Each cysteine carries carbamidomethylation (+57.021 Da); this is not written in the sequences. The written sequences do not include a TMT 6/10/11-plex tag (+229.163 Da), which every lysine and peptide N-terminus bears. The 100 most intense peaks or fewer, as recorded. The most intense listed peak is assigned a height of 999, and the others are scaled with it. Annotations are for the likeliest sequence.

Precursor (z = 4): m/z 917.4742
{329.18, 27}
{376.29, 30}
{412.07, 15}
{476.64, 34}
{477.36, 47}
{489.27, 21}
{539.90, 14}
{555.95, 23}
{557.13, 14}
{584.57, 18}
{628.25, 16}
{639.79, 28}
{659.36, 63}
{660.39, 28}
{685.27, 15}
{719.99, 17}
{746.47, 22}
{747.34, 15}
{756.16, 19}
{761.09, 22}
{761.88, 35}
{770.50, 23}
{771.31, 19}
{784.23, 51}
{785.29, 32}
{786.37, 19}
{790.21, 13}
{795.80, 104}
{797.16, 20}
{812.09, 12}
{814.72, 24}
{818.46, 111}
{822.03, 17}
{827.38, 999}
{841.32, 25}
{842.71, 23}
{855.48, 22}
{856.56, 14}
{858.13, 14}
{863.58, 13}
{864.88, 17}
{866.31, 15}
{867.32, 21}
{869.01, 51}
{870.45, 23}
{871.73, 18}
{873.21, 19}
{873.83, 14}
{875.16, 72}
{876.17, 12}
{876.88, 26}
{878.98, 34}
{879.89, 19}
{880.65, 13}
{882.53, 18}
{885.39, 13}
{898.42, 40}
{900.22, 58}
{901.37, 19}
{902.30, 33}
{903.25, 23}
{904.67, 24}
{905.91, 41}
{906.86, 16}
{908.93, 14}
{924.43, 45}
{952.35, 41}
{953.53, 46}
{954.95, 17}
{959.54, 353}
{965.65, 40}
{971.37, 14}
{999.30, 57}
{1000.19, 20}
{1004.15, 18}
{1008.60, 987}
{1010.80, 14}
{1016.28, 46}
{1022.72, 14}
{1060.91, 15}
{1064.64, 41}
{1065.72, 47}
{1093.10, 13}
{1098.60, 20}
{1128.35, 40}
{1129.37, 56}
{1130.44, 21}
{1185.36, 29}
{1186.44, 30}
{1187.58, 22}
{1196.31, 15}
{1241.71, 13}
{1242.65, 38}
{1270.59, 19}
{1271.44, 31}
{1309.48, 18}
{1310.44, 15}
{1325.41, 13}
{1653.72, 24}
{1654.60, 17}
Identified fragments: 329.18 = b(1), 476.64 = y(7)²⁺, 489.27 = y(2), 659.36 = y(4), 660.39 = y(4)+i, 784.23 = b(6), 785.29 = b(6)+i, 795.80 = y(13)²⁺, 827.38 = b(15)²⁺, 841.32 = b(7), 855.48 = y(6), 856.56 = y(6)+i, 898.42 = b(8), 952.35 = y(7), 959.54 = y(16)²⁺ or b(18)²⁺, 1064.64 = y(18)²⁺, 1185.36 = b(11), 1186.44 = b(22)-H2O²⁺
Sequence: VPMAGVGGTEGPEQLPAPCPSQTGS(+79.97)PPVGLIK (probable); alternatively VPMAGVGGTEGPEQLPAPCPS(+79.97)QTGSPPVGLIK (outside chance)
Elemental formula: C152[13C]8H263N38[15N]2O51PS2; Calculated mass: 3665.8604 Da; Backbone bonds with an ion: 12 of 31; From protein: Ataxin-2-like protein (Atxn2l, Q7TQH0); Taxon: Mus musculus; Residues the ladder does not order: P2-V6, T9-G11, P12-Q14, P16-C19, P20-S25, P27-V28, G29-L30, I31-K32

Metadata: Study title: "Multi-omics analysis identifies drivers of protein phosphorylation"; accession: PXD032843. Origin (species): Mus musculus. Conditions of this sample: strain: Collaborative Cross strains (mixed in multiplex); material: liver; treatment: fasted 6 hours; extract: Fe-NTA phosphopeptide enrichment; multiplexed samples: male and female mice of 58 Collaborative Cross strains plus pooled reference. The digest was prepared with trypsin. Fragmentation | CID. MS2 resolution: low (0.5 m/z tolerance).